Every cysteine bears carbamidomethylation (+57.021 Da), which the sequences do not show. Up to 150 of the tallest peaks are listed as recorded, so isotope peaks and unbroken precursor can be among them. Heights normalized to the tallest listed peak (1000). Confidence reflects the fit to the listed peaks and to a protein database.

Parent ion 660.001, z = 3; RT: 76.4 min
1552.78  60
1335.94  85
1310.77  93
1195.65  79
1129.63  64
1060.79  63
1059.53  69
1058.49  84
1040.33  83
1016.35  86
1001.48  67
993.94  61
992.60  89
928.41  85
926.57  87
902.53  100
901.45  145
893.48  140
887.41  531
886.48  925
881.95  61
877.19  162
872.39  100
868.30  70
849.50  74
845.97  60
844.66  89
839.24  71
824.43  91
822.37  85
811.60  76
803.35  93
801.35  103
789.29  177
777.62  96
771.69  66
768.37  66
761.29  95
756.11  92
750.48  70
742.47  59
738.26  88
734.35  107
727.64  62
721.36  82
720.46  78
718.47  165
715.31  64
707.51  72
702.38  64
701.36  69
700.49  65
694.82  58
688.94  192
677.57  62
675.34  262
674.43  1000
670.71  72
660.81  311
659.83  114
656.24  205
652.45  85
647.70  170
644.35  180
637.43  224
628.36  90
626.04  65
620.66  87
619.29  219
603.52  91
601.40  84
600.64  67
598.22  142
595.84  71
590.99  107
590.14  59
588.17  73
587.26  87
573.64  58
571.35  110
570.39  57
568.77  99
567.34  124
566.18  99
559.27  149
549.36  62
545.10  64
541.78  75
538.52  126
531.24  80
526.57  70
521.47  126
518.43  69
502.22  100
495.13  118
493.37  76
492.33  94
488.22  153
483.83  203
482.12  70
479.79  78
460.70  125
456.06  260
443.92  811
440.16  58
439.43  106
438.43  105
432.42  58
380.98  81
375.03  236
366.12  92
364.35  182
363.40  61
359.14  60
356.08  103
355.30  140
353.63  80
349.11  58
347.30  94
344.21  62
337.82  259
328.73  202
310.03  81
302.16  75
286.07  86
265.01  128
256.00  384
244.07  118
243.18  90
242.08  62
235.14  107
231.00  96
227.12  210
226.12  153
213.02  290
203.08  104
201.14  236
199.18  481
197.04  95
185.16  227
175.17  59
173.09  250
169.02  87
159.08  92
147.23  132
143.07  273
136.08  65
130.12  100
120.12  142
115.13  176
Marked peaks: 147.23 -> y1 +K | 347.30 -> y3 +SL | 674.43 -> y6 +PET | 337.82 -> y6²⁺ | 789.29 -> y7 +D | 886.48 -> y8 +P | 443.92 -> y8²⁺ | 1001.48 -> y9 +D | 1058.49 -> y10 +G | 1129.63 -> y11 +A | 143.07 -> b2 +AA | 256.00 -> b3 +L | 355.30 -> b4 +V | 456.06 -> b5 +T | 619.29 -> b6 +Y | 718.47 -> b7 +V | 849.50 -> b8 +M | 460.70 -> b9²⁺ +A | 242.08 -> y2-H2O | 243.18 -> y2-NH3 | 559.27 -> y5-H2O | 601.40 -> b6-H2O | 115.13 -> a2 | 136.08 -> imm(Y) | 675.34 -> y6+i | 887.41 -> y8+i | 1059.53 -> y10+i
Top candidate: AALVTYVMAGDPDPETSLK
Assignment confidence: near certain
PTMs: none; Calculated monoisotopic mass: 1976.9765 Da; Matched intensity: 34%; Bond coverage: 14 of 18; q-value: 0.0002; Observed mass: 1976.981 Da; Residues whose order the peaks leave open: P14-T16, S17-L18

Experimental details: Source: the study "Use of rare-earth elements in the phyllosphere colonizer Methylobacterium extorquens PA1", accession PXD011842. Derived from Methylorubrum extorquens PA1. Conditions of this sample: strain: PA1; material: bacterial cells. Proteins were digested with trypsin. Fragmentation: HCD; instrument: Orbitrap Fusion. The fragment scans are low resolution (about ±0.5 m/z).